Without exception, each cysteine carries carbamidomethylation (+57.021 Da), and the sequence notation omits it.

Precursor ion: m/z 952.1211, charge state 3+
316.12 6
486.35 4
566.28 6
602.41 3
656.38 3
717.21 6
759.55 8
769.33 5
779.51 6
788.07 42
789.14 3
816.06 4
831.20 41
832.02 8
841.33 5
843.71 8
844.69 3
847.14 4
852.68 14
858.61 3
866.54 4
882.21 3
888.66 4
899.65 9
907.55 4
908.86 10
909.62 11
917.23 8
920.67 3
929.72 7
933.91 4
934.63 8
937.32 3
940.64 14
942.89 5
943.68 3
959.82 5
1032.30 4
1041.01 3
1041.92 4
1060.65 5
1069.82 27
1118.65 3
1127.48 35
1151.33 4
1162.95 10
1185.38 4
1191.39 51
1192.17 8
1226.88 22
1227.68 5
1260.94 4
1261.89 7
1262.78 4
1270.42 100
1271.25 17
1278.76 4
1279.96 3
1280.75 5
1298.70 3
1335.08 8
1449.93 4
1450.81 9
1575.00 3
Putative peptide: WESAGADGYTIEPCEKDSVGTDIILK
Match probability: 0.99
Elemental formula: C124H192N30O45S; Matched intensity: 58%; Bonds covered: 15 of 25; Neutral mass: 2853.341 Da; Order taken from the database: P13-S18, G20-D22, I23-K26
Fragment assignments: y4 (486.35) | y7 (759.55) | y8 (858.61) | y14 (1575.00) | y14 2+ (788.07) | y15 2+ (852.68) | y16 2+ (908.86) | y17 2+ (959.82) | y18 2+ (1041.01) | y19 2+ (1069.82) | y21 2+ (1162.95) | y22 2+ (1191.39) | y23 2+ (1226.88) | y24 2+ (1270.42) | y25 2+ (1335.08) | b2 (316.12) | b6 (602.41) | b7 (717.21) | b9 (937.32) | b11 (1151.33) | y15-H2O 2+ (843.71) | b21 2+ or y20 2+ (1127.48)

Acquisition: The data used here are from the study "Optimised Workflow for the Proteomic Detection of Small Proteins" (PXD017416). The sample derives from Bacillus subtilis subsp. subtilis str. 168. Recorded for this sample: strain: 168 trp+; material: cells; extract: trypsin digest; method: LTQ Orbitrap Elite, CID. Protein cleavage by trypsin. Acquired with CID fragmentation. Fragment m/z values are accurate only to about 0.5.